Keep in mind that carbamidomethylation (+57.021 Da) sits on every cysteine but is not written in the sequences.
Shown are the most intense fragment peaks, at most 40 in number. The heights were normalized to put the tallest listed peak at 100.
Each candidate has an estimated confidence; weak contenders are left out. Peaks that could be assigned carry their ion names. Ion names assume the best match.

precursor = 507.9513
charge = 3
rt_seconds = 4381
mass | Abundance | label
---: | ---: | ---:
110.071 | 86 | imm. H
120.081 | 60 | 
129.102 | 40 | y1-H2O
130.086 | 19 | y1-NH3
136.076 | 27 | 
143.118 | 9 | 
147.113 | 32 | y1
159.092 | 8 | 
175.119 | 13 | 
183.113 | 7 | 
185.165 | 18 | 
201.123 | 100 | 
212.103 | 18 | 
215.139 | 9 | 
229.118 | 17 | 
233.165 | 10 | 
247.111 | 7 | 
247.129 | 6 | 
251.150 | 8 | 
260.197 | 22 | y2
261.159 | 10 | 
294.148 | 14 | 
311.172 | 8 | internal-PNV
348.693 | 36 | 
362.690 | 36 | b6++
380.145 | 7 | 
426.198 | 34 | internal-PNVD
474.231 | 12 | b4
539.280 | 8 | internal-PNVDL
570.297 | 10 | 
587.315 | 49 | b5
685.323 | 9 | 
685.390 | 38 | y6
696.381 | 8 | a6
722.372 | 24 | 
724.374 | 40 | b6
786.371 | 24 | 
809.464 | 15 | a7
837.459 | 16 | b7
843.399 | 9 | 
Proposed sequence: SRTELHIPNVDLK
Match confidence: almost certain, 99%
Also possible: none
PTMs: none | Mass error: +0.6 ppm | Share of listed intensity explained: 50% | Organism: Bos taurus | Observed mass: 1520.832 Da | Termini: one end was not made by the enzyme | Order taken from the database: S1-E4, P8-D11

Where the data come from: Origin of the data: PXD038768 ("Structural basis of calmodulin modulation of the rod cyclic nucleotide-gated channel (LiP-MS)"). The material is from Bos taurus. Conditions of this sample: material: rod outer segment membranes. enzyme=trypsin. MS instrument: Orbitrap Exploris 480 | fragmentation: HCD.